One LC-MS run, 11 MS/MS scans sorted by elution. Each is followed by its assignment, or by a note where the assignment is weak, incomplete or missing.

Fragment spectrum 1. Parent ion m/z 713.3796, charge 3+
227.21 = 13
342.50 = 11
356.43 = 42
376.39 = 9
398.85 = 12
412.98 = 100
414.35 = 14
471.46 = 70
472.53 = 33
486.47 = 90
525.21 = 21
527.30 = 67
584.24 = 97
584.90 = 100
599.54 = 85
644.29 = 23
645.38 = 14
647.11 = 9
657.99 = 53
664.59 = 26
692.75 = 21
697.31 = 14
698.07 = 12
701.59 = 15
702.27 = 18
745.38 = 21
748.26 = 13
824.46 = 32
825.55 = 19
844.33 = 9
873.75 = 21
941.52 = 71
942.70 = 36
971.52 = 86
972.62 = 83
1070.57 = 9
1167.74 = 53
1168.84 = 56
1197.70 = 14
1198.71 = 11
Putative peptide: (tmt)-SHAWLFPEPVTPTAEAR 0.99
PTMs: a TMT 6/10/11-plex tag on the N-terminus
Calculated monoisotopic mass: 2137.1159 Da
Species: Paratrimastix pyriformis
Matched peaks: 356.43 [b4²⁺]; 412.98 [b5²⁺]; 471.46 [y9²⁺]; 486.47 [b6²⁺]; 525.21 [b3]; 584.24 [y11²⁺]; 599.54 [b8²⁺]; 644.29 [y6]; 657.99 [y12²⁺]; 697.31 [b10²⁺]; 745.38 [y7]; 748.26 [b11²⁺]; 824.46 [b5]; 825.55 [b5 13C]; 844.33 [y8]; 873.75 [b14-H2O²⁺]; 941.52 [y9]; 942.70 [y9 13C]; 971.52 [b6]; 1070.57 [y10]; 1167.74 [y11]; 1197.70 [b8]; 1198.71 [b8 13C]

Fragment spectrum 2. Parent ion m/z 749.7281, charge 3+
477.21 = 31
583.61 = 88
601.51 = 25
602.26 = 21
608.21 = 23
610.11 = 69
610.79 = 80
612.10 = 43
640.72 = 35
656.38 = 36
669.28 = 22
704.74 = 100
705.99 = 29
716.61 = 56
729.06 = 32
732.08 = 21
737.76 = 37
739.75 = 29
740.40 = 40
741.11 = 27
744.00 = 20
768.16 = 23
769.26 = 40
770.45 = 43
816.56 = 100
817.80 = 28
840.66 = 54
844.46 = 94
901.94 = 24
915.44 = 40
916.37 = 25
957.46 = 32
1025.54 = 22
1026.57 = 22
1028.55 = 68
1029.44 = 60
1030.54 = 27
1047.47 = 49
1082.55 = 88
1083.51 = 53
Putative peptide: (tmt)-QMIVDVIHGGQ(deam)AC(cam)MTK(tmt) 0.85; something unlisted 0.15
PTMs: a TMT 6/10/11-plex tag on the N-terminus, deamidation on Q11, carbamidomethylation on C13 and a TMT 6/10/11-plex tag on K16
Calculated monoisotopic mass: 2246.1627 Da
Species: Paratrimastix pyriformis
Matched peaks: 477.21 [y2]; 583.61 [b8²⁺]; 608.21 [y3]; 610.11 [y9²⁺]; 612.10 [b9²⁺]; 640.72 [b10²⁺]; 704.74 [b11²⁺]; 716.61 [y11²⁺]; 740.40 [b12²⁺]; 744.00 [p-H2O³⁺]; 768.16 [y4]; 816.56 [b5]; 915.44 [b6]; 916.37 [b6 13C]; 1025.54 [y7]; 1028.55 [b7]; 1082.55 [y8]; 1083.51 [y8 13C]

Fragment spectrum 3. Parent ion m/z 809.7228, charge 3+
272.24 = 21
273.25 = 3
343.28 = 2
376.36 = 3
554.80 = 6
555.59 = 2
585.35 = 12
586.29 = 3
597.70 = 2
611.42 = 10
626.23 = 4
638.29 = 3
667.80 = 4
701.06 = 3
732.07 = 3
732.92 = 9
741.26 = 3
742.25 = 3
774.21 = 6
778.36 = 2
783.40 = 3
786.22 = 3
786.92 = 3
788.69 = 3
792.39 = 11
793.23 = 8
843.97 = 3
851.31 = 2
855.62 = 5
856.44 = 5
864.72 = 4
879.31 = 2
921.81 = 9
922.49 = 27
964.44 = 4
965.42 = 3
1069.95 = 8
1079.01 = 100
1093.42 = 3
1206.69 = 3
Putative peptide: (tmt)-LPADDN(deam)DHLLETYDPTDPR 0.95
PTMs: a TMT 6/10/11-plex tag on the N-terminus and deamidation on N6
Calculated monoisotopic mass: 2426.1441 Da
Species: Paratrimastix pyriformis
Matched peaks: 272.24 [y2]; 343.28 [b1]; 554.80 [b8²⁺]; 585.35 [y5]; 586.29 [y5 13C]; 611.42 [b9²⁺]; 626.23 [b4]; 667.80 [b10²⁺]; 741.26 [b5]; 843.97 [y14²⁺]; 856.44 [b6]; 864.72 [b13²⁺]; 921.81 [b14²⁺]; 964.44 [y8]; 1093.42 [y9]; 1206.69 [y10]

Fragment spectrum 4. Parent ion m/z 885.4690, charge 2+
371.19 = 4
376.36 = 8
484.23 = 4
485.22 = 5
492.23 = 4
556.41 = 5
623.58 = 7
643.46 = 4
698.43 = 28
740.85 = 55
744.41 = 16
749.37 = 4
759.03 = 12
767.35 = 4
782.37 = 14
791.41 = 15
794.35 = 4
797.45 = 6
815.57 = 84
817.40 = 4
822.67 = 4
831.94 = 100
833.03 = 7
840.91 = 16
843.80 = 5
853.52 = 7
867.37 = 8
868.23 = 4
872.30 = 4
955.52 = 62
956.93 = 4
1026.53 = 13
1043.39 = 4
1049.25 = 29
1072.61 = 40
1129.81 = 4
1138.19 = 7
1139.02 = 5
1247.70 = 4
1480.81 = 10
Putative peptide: (tmt)-LAAASTAPC(cam)PPDVTVA 0.90
PTMs: a TMT 6/10/11-plex tag on the N-terminus and carbamidomethylation on C9
Calculated monoisotopic mass: 1768.9232 Da
Species: Paratrimastix pyriformis
Matched peaks: 371.19 [y4-H2O]; 485.22 [b3]; 556.41 [b4]; 643.46 [b5]; 698.43 [y7]; 744.41 [b6]; 797.45 [b7-H2O]; 815.57 [b7]; 955.52 [y9]; 1026.53 [y10]; 1072.61 [b9]; 1480.81 [b13]

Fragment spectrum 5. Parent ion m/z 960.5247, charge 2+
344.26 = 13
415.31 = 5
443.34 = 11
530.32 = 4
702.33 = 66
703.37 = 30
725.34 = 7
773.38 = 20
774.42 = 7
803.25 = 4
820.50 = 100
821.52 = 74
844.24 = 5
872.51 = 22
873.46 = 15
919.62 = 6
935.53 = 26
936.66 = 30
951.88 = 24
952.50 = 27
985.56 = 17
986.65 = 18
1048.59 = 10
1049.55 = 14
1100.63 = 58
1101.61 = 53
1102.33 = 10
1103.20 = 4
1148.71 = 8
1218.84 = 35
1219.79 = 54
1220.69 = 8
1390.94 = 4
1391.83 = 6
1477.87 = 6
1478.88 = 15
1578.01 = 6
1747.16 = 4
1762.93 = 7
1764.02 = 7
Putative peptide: (tmt)-NVSGDAVLN(deam)ANYILAR 0.99
PTMs: a TMT 6/10/11-plex tag on the N-terminus and deamidation on N9
Calculated monoisotopic mass: 1919.0315 Da
Matched peaks: 344.26 [b1]; 415.31 [a2]; 443.34 [b2]; 530.32 [b3]; 702.33 [b5]; 703.37 [b5 13C]; 773.38 [b6]; 774.42 [b6 13C]; 820.50 [y7]; 872.51 [b7]; 873.46 [b7 13C]; 935.53 [y8]; 951.88 [p-H2O²⁺]; 952.50 [p-NH3²⁺]; 985.56 [b8]; 1048.59 [y9]; 1100.63 [b9]; 1218.84 [y11]; 1390.94 [y13]; 1477.87 [y14]

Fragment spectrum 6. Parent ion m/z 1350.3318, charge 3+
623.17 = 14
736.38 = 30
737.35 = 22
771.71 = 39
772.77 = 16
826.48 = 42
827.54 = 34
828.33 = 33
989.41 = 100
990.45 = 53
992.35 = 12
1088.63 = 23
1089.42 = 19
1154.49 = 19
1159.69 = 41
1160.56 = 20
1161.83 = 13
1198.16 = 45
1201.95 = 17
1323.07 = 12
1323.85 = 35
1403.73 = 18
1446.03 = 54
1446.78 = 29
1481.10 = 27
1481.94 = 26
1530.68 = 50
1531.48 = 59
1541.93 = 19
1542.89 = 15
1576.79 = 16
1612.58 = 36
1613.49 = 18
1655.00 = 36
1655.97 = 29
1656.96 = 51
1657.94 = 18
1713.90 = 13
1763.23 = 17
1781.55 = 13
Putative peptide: (tmt)-QGHAIPSYAC(cam)Q(deam)VLPEGYSVDAGDMIAVYPLQDTPR 0.45; (tmt)-QGHAIPSYAC(cam)QVLPEGYSVDAGDMIAVYPLQDTPR at M+1 0.20; (tmt)-Q(deam)GHAIPSYAC(cam)QVLPEGYSVDAGDMIAVYPLQDTPR 0.10; something unlisted 0.25
Matched peaks, assuming the first: 623.17 [b4]; 736.38 [b5]; 826.48 [y7]; 989.41 [y8]; 990.45 [y8 13C]; 1088.63 [y9]; 1154.49 [b9]; 1159.69 [y10]; 1160.56 [y10 13C]; 1201.95 [b20²⁺]; 1323.85 [b23²⁺]; 1403.73 [y12]; 1446.03 [b25²⁺]; 1481.10 [b26²⁺]; 1530.68 [b27²⁺]; 1612.58 [b28²⁺]; 1713.90 [y31²⁺]; 1781.55 [b31²⁺]

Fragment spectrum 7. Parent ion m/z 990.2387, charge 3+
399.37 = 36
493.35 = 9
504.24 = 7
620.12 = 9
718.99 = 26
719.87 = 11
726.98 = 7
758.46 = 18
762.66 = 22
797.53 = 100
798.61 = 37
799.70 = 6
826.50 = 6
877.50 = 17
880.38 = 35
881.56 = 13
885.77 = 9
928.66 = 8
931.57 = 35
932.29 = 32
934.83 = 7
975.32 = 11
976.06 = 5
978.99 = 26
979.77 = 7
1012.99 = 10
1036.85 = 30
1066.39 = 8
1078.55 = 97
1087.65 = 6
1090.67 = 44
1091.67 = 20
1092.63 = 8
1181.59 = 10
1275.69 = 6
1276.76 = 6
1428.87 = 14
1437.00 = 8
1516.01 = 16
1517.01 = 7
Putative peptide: (tmt)-SLYSSLPLPLQSPTGPVGM(ox)PPVQK(tmt) at M+1 0.70; something unlisted 0.30
Matched peaks: 399.37 [y5²⁺]; 504.24 [y2]; 726.98 [y12²⁺]; 758.46 [b12²⁺]; 797.53 [y5]; 798.61 [y5 13C]; 880.38 [b6]; 881.56 [b6 13C]; 934.83 [b16²⁺]; 975.32 [b17-H2O²⁺]; 1012.99 [b18²⁺]; 1090.67 [b8]; 1091.67 [b8 13C]; 1428.87 [b11]; 1516.01 [b12]; 1517.01 [b12 13C]

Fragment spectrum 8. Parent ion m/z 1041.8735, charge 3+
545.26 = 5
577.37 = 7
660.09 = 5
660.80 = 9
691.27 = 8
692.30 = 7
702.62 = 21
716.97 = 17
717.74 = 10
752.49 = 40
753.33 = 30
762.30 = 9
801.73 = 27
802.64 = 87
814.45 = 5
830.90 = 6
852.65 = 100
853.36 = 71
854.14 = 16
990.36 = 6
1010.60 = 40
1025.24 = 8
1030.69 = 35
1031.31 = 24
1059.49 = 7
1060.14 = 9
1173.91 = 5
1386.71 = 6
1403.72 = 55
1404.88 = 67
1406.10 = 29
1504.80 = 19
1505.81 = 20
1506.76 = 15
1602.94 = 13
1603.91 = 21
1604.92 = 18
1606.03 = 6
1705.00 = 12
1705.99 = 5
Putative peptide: (tmt)-YIENPSC(cam)IILAVTPANM(ox)DLANSDSLR at M+1 0.40; (tmt)-YIEN(deam)PSC(cam)IILAVTPANM(ox)DLANSDSLR 0.10; (tmt)-YIENPSC(cam)IILAVTPAN(deam)M(ox)DLANSDSLR 0.05; something unlisted 0.45
The 1 Da shift has two readings: isotope or deamidation.
Matched peaks, assuming the first: 577.37 [y5]; 691.27 [y6]; 716.97 [b10²⁺]; 762.30 [y7]; 852.65 [b13²⁺]; 990.36 [y9]; 1602.94 [b12]

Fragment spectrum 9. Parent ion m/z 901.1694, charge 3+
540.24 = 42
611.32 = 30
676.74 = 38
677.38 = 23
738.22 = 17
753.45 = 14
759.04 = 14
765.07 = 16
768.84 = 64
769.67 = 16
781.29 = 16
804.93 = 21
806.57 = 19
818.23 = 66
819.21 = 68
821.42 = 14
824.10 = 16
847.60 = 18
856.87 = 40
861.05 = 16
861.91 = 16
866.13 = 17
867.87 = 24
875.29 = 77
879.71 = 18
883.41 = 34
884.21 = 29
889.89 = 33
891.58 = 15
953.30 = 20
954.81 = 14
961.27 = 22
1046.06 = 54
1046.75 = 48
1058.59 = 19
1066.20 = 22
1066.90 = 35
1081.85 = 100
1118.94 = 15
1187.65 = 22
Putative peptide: (tmt)-VTMGHVAISNILAVLN(deam)GGIAPNPVN 0.80; something unlisted 0.20
Matched peaks: 540.24 [y5]; 611.32 [y6]; 676.74 [b11²⁺]; 768.84 [b13²⁺]; 781.29 [y8]; 818.23 [b14²⁺]; 821.42 [y9-NH3]; 866.13 [b15-H2O²⁺]; 875.29 [b15²⁺]; 953.30 [y10]; 961.27 [b17²⁺]; 1046.06 [b19²⁺]; 1081.85 [b20²⁺]

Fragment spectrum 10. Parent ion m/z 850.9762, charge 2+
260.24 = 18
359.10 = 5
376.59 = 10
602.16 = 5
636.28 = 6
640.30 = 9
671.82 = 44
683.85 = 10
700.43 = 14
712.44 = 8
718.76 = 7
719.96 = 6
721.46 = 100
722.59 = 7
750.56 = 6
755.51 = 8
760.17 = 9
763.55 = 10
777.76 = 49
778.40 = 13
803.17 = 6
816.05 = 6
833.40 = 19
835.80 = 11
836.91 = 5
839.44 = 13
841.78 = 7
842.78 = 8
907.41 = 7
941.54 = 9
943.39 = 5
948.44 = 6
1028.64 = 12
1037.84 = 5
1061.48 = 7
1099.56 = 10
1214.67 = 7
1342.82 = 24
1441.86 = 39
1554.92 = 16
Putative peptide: (tmt)-IIALDWSADGAVLQ 0.99
PTMs: a TMT 6/10/11-plex tag on the N-terminus
Calculated monoisotopic mass: 1699.9348 Da
Species: Paratrimastix pyriformis
Matched peaks: 260.24 [y2]; 640.30 [b4]; 755.51 [b5]; 941.54 [b6]; 1028.64 [b7]; 1061.48 [y10]; 1099.56 [b8]; 1214.67 [b9]; 1342.82 [b11]; 1441.86 [b12]; 1554.92 [b13]

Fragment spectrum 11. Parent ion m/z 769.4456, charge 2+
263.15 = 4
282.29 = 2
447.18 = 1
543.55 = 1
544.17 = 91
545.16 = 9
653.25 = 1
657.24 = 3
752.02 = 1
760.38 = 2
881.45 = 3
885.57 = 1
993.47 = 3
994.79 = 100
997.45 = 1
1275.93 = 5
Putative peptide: (tmt)-VNPLDLLPPSPF 0.90
PTMs: a TMT 6/10/11-plex tag on the N-terminus
Calculated monoisotopic mass: 1536.8755 Da
Species: Paratrimastix pyriformis
Matched peaks: 263.15 [y2]; 447.18 [y4]; 544.17 [y5]; 545.16 [y5 13C]; 657.24 [y6]; 760.38 [p-H2O²⁺]; 881.45 [b6]; 994.79 [b7]; 1275.93 [b10]

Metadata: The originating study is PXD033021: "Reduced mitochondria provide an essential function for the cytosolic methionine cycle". The biological material was derived from Paratrimastix pyriformis. Sample details: material: cells; tmt channels: differential centrifugation subcellular fractions (LOPIT). Proteins were subjected to digestion with trypsin. These are CID spectra acquired on Orbitrap Fusion. Fragments were measured at unit resolution, so match them within 0.5 m/z.